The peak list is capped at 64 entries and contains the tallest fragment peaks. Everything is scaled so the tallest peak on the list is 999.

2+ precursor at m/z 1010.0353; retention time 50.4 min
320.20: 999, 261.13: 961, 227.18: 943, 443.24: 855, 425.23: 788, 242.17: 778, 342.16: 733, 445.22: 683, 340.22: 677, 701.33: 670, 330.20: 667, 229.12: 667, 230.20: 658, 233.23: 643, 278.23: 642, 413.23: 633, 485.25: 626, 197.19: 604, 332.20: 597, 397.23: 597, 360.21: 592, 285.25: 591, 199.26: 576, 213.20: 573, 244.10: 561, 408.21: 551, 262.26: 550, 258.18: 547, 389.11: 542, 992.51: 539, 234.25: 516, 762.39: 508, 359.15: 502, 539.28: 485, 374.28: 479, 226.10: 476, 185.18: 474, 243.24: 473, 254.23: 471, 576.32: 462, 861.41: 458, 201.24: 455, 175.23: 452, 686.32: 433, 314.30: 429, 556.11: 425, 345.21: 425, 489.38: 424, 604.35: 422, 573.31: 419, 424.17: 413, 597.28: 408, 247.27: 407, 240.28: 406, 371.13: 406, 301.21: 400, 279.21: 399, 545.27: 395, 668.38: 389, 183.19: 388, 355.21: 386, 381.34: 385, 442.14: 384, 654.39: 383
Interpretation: LQDTDLLLFVVDASDINK, probability 99%
PTMs: none; Error: -0.6 ppm; Intensity explained: 14%; From protein: ADP-ribosylation factor-like protein 1 (726027, A0A7M7FZL8); Residues: 123-140; Species: Apis mellifera; Observed mass: 2018.056 Da; Termini: one end was not made by the enzyme; Residues the ladder does not order: L1-Q2, D3-D5, L7-V10, D12-A13, N17-K18
Ions assigned:
320.20: 999 <none>, 261.13: 961 <y2>, 227.18: 943 <none>, 443.24: 855 <none>, 425.23: 788 <none>, 242.17: 778 <b2>, 342.16: 733 <none>, 445.22: 683 <none>, 340.22: 677 <none>, 701.33: 670 <none>, 330.20: 667 <none>, 229.12: 667 <none>, 230.20: 658 <none>, 233.23: 643 <none>, 278.23: 642 <none>, 413.23: 633 <none>, 485.25: 626 <none>, 197.19: 604 <none>, 332.20: 597 <none>, 397.23: 597 <none>, 360.21: 592 <none>, 285.25: 591 <none>, 199.26: 576 <none>, 213.20: 573 <none>, 244.10: 561 <none>, 408.21: 551 <none>, 262.26: 550 <none>, 258.18: 547 <none>, 389.11: 542 <none>, 992.51: 539 <none>, 234.25: 516 <none>, 762.39: 508 <y7>, 359.15: 502 <none>, 539.28: 485 <none>, 374.28: 479 <y3>, 226.10: 476 <none>, 185.18: 474 <none>, 243.24: 473 <none>, 254.23: 471 <none>, 576.32: 462 <y5>, 861.41: 458 <y8>, 201.24: 455 <none>, 175.23: 452 <none>, 686.32: 433 <b6>, 314.30: 429 <none>, 556.11: 425 <none>, 345.21: 425 <none>, 489.38: 424 <y4>, 604.35: 422 <none>, 573.31: 419 <b5>, 424.17: 413 <none>, 597.28: 408 <none>, 247.27: 407 <none>, 240.28: 406 <none>, 371.13: 406 <none>, 301.21: 400 <none>, 279.21: 399 <none>, 545.27: 395 <none>, 668.38: 389 <none>, 183.19: 388 <none>, 355.21: 386 <none>, 381.34: 385 <none>, 442.14: 384 <none>, 654.39: 383 <none>

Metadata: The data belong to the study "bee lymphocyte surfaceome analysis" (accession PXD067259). Taxonomy: Apis mellifera. The peptides result from digestion with trypsin. Fragmentation was carried out by HCD, with Orbitrap Exploris 240 as the instrument. Fragments were measured at unit resolution, so match them within 0.5 m/z.